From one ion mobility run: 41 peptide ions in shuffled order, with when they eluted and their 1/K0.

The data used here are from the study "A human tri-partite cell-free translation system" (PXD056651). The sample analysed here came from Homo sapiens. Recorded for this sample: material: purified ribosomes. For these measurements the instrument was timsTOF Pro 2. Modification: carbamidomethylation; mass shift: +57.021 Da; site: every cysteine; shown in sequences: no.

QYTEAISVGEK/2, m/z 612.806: 37.9 min, 1/K0 0.907
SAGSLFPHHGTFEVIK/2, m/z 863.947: 58.1 min, 1/K0 1.101
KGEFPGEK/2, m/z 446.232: 13.0 min, 1/K0 0.779
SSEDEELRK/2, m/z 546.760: 9.7 min, 1/K0 0.833
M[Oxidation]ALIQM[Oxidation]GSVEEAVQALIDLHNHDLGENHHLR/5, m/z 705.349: 96.8 min, 1/K0 0.909
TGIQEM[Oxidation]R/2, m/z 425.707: 10.8 min, 1/K0 0.742
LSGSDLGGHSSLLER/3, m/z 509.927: 46.9 min, 1/K0 0.776
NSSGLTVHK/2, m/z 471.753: 10.4 min, 1/K0 0.789
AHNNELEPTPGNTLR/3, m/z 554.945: 32.3 min, 1/K0 0.794
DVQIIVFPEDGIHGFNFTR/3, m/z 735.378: 62.8 min, 1/K0 0.940
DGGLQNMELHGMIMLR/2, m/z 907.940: 84.9 min, 1/K0 1.139
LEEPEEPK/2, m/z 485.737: 21.5 min, 1/K0 0.828
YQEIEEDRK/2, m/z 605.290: 12.7 min, 1/K0 0.889
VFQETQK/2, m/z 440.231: 12.7 min, 1/K0 0.778
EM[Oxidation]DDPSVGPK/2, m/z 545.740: 16.8 min, 1/K0 0.864
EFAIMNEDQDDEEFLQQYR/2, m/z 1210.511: 88.1 min, 1/K0 1.247
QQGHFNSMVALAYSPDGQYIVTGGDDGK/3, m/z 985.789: 79.5 min, 1/K0 1.014
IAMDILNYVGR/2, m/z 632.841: 91.0 min, 1/K0 0.932
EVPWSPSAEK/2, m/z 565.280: 44.1 min, 1/K0 0.860
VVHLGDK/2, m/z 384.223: 12.4 min, 1/K0 0.725
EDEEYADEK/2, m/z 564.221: 12.3 min, 1/K0 0.848
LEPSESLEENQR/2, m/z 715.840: 32.0 min, 1/K0 0.967
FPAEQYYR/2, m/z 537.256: 42.1 min, 1/K0 0.855
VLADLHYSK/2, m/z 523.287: 33.2 min, 1/K0 0.883
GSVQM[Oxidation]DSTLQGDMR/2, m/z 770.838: 31.7 min, 1/K0 0.996
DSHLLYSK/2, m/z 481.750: 23.0 min, 1/K0 0.814
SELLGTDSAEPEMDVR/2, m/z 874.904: 63.6 min, 1/K0 1.098
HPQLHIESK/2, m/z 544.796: 14.5 min, 1/K0 0.860
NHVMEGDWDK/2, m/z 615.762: 24.9 min, 1/K0 0.894
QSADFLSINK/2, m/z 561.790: 55.6 min, 1/K0 0.882
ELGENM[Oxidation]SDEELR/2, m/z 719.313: 30.5 min, 1/K0 0.952
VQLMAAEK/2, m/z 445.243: 31.1 min, 1/K0 0.782
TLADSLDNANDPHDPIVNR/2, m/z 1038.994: 55.5 min, 1/K0 1.153
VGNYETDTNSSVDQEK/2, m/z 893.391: 22.6 min, 1/K0 1.062
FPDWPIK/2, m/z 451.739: 76.0 min, 1/K0 0.770
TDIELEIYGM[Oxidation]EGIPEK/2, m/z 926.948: 78.8 min, 1/K0 1.108
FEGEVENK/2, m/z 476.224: 15.5 min, 1/K0 0.789
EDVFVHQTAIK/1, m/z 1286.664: 39.7 min, 1/K0 1.547
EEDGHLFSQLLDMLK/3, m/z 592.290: 104.6 min, 1/K0 0.818
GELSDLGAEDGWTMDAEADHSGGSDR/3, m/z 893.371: 68.2 min, 1/K0 0.966
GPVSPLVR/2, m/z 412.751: 37.6 min, 1/K0 0.769